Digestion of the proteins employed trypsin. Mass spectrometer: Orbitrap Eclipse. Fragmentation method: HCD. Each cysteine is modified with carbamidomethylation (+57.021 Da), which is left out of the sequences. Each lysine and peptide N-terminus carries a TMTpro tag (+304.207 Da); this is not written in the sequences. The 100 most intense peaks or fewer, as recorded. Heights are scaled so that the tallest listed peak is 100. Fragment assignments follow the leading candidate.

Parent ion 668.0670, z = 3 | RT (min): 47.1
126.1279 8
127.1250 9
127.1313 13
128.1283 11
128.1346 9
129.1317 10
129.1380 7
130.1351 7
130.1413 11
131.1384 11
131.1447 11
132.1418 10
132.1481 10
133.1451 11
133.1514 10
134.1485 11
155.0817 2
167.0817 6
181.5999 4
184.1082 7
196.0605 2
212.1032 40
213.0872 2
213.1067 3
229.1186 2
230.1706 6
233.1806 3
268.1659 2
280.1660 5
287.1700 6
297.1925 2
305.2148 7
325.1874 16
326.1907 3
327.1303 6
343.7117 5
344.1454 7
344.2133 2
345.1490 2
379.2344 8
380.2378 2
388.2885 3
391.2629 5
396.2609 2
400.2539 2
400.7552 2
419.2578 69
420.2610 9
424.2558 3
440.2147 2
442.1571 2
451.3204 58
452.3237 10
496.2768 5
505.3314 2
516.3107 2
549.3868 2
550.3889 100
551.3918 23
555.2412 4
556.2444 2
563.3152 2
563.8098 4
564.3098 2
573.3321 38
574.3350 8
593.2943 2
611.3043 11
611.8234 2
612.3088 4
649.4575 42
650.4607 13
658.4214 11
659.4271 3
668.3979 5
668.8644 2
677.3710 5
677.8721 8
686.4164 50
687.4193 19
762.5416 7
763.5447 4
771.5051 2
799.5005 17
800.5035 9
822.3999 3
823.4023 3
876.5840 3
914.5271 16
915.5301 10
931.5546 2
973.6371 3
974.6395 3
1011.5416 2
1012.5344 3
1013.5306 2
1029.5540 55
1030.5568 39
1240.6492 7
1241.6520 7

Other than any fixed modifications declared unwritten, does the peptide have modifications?
Nope.

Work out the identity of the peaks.
y_1 +K at 451.3204; y_2 +V at 550.3889; y_3 +V at 649.4575; y_4 +L at 762.5416; y_5 +N at 876.5840; y_6 +P at 973.6371; b_1 +N at 419.2578; b_2 +P at 516.3107; b_3 +G at 573.3321; b_4 +L at 686.4164; b_5 +L at 799.5005; b_6 +D at 914.5271; b_7 +D at 1029.5540; b_9 +PN at 1240.6492; b_7-H2O at 1011.5416; b_7-NH3 at 1012.5344; a_1 at 391.2629; a_4 at 658.4214; a_5 at 771.5051; PG internal at 155.0817; PN-CO internal at 184.1082; PN internal at 212.1032; DP internal at 213.0872; LD internal at 229.1186; PGL internal at 268.1659; PNL internal at 325.1874; DPN internal at 327.1303; LDD internal at 344.1454; PNLV internal at 424.2558; DPNL internal at 440.2147; DDPN internal at 442.1571; PGLLD internal at 496.2768; PGLLDD internal at 611.3043; whole tag at 305.2148; tag reporter at 126.1279; tag reporter at 127.1250; tag reporter at 127.1313; tag reporter at 128.1283; tag reporter at 128.1346; tag reporter at 129.1317; tag reporter at 129.1380; tag reporter at 130.1351; tag reporter at 130.1413; tag reporter at 131.1384; tag reporter at 131.1447; tag reporter at 132.1418; tag reporter at 132.1481; tag reporter at 133.1451; tag reporter at 133.1514; tag reporter at 134.1485; PN internal iso1 at 213.1067; PNL internal iso1 at 326.1907; LDD internal iso1 at 345.1490; b_1 iso1 at 420.2610; y_1 iso1 at 452.3237; y_2 iso1 at 551.3918; b_3 iso1 at 574.3350; PGLLDD internal iso1 at 612.3088; y_3 iso1 at 650.4607; a_4 iso1 at 659.4271; b_4 iso1 at 687.4193; y_4 iso1 at 763.5447; b_5 iso1 at 800.5035; b_6 iso1 at 915.5301; y_6 iso1 at 974.6395; b_7-NH3 iso1 at 1013.5306; b_7 iso1 at 1030.5568; b_9 iso1 at 1241.6520

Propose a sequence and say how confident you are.
NPGLLDDPNLVVK, probability 0.99

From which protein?
Phosphatidate phosphatase LPIN3 (Lpin3, Q99PI4), residues 467 to 479.

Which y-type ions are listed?
y1, y2, y3, y4, y5 and y6.

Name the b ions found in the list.
b1, b2, b3, b4, b5, b6, b7 and b9.